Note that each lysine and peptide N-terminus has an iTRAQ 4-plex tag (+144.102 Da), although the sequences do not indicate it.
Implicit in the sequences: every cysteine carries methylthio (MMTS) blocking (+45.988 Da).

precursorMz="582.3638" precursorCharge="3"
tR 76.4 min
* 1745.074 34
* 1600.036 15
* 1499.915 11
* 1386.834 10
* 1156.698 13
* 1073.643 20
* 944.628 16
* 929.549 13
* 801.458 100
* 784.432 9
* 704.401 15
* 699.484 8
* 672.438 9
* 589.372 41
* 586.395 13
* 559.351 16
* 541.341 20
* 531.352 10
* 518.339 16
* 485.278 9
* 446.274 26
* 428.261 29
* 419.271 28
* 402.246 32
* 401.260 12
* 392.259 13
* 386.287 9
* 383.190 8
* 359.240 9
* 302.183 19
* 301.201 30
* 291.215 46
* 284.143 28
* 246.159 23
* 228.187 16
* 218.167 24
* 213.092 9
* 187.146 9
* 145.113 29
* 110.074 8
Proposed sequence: TLSIIKPDAVQK (confidence 0.99)
PTMs: only the fixed ones; Share of listed intensity explained: 70%; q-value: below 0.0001; Species: Acidithiobacillus ferrooxidans
Annotated peaks: 246.159: b1 | 291.215: y1 | 359.240: b2 | 383.190: int PDAV | 386.287: int IK | 401.260: y2-18 | 402.246: y2-17 | 419.271: y2 | 428.261: b3-18 | 446.274: b3 | 485.278: int KPD | 518.339: y3 | 541.341: b4-18 | 559.351: b4 | 589.372: y4 | 672.438: b5 | 704.401: y5 | 784.432: y6-17 | 801.458: y6 | 944.628: b6 | 1073.643: y7 | 1156.698: b8 | 1386.834: y10 | 1499.915: y11 | 1745.074: p

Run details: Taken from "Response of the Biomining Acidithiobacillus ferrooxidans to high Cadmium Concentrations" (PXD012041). The specimen is from Acidithiobacillus ferrooxidans ATCC 53993. Cells washed, sonicated; proteins precipitated, reduced (TCEP), alkylated (MMTS), trypsin-digested, iTRAQ 4-plex labelled (114 control, 115 adapted 100 mM CdSO4, 116 75 mM CdSO4 shock), pooled; nanoLC C18 250 min gradient, TripleTOF 5600 IDA. Sample details: strain: ATCC 53993; material: cells; itraq mix: control (114), adapted to 100 mM CdSO4 (115), 60 min shock in 75 mM CdSO4 (116). Digest: trypsin. Which instrument? TripleTOF 5600.